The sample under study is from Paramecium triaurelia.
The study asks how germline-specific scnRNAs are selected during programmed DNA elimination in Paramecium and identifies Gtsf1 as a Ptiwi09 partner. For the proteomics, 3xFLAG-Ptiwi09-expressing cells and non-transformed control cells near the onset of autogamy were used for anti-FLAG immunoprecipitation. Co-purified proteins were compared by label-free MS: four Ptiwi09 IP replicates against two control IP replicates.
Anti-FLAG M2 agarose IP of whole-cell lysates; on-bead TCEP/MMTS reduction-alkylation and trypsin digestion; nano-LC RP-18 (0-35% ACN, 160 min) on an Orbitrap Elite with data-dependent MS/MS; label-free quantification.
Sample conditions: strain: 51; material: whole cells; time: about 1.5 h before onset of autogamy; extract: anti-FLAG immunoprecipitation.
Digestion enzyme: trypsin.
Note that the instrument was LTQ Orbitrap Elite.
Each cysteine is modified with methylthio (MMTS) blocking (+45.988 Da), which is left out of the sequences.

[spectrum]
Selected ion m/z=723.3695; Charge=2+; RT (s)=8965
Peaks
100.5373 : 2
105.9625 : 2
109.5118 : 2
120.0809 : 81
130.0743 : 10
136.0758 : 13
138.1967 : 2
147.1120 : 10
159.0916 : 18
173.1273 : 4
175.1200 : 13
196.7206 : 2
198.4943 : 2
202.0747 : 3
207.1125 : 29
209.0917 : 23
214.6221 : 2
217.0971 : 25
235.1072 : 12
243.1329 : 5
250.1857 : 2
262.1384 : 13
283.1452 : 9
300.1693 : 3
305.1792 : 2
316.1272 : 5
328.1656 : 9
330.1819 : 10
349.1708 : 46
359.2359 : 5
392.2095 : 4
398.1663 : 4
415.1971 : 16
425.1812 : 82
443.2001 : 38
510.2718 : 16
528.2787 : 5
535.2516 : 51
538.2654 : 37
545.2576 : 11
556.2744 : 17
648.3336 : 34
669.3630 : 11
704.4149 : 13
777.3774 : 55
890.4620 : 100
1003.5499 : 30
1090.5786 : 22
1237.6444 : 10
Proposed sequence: (pyro)-QPFTVLEIWSDK
P(correct): 75%
Could also be: another sequence or form (25%)
Neutral mass: 1444.724 Da
Assigned peaks: 120.0809 = Imm-F, 147.1120 = y1, 159.0916 = Imm-W, 209.0917 = b2, 243.1329 = internal LE, 262.1384 = y2, 300.1693 = internal IW, 328.1656 = a3, 349.1708 = y3, 528.2787 = a5, 535.2516 = y4, 538.2654 = b5-H2O, 556.2744 = b5, 648.3336 = y5, 669.3630 = b6, 777.3774 = y6, 890.4620 = y7, 1090.5786 = y9, 1237.6444 = y10